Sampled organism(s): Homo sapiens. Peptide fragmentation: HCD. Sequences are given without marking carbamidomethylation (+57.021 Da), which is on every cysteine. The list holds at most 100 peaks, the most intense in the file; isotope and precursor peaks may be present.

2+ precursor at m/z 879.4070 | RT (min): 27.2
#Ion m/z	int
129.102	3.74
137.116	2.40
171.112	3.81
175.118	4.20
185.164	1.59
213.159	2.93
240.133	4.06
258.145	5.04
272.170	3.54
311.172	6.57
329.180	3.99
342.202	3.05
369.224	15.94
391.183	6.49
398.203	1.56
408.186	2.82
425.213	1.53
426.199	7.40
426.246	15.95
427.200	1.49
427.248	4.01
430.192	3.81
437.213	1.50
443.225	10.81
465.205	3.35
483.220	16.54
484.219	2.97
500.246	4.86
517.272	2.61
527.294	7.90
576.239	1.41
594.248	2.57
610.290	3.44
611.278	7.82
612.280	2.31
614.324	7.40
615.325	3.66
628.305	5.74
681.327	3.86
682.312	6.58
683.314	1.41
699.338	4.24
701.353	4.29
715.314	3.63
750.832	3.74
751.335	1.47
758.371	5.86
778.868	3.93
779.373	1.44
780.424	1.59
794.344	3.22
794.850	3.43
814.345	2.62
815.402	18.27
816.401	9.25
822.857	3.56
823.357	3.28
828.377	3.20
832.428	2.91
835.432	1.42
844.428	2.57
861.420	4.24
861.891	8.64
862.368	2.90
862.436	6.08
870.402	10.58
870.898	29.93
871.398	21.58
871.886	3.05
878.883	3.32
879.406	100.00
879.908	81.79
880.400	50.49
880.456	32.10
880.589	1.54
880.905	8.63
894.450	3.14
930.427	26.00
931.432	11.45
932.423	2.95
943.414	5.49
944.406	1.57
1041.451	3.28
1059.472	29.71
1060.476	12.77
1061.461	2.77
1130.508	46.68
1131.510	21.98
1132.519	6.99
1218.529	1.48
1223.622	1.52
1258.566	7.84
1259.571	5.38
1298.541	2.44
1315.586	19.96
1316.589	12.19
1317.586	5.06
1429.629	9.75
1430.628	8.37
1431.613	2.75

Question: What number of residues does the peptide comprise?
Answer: 19 residues long.

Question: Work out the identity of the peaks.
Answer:
175.12,y1 +R
272.17,y2 +P
369.22,y3 +P
426.25,y4 +G
527.29,y5 +T
614.32,y6 +S
701.35,y7 +S
758.37,y8 +G
815.40,y9 +G
930.43,y10 +D
1059.47,y11 +E
1130.51,y12 +A
1258.57,y13 +Q
1315.59,y14 +G
1429.63,y15 +N
715.31,y15(2+)
750.83,y16(2+) +A
794.34,y17(2+) +S
822.86,y18(2+) +G
171.11,b2 +LG
258.15,b3 +S
329.18,b4 +A
443.23,b5 +N
500.25,b6 +G
628.31,b7 +Q
699.34,b8 +A
828.38,b9 +E
943.41,b10 +D
1041.45,y11-18
1298.54,y14-17
814.35,y18-17(2+)
240.13,b3-18
311.17,b4-18
425.21,b5-18
426.20,b5-17
483.22,b6-17
610.29,b7-18
611.28,b7-17
681.33,b8-18
682.31,b8-17
870.40,p-18(2+)
870.90,p-17(2+)
879.41,p(2+)
427.20,b5-17+i
427.25,y4+i
484.22,b6-17+i
612.28,b7-17+i
615.33,y6+i
683.31,b8-17+i
751.34,y16(2+)+i
794.85,y17(2+)+i
816.40,y9+i
823.36,y18(2+)+i
871.40,p-17(2+)+i
879.91,p(2+)+i
931.43,y10+i
1060.48,y11+i
1131.51,y12+i
1132.52,y12+2i
1259.57,y13+i
1316.59,y14+i
1317.59,y14+2i
1430.63,y15+i

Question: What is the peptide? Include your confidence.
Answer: LGSANGQAEDGGSSTGPPR
Assignment confidence: firm
Lower-ranked matches: none

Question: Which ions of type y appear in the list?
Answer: y1, y2, y3, y4, y5, y6, y7, y8, y9, y10, y11, y12, y13, y14, y15, y16, y17 and y18.

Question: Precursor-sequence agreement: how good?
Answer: The m/z calculates to 879.4061, so the error is +1.0 ppm.

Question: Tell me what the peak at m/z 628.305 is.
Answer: The signal at m/z 628.305 is annotated b7: the first 7 residues (LGSANGQ), charge 1+.

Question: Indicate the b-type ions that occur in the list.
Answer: b2, b3, b4, b5, b6, b7, b8, b9 and b10.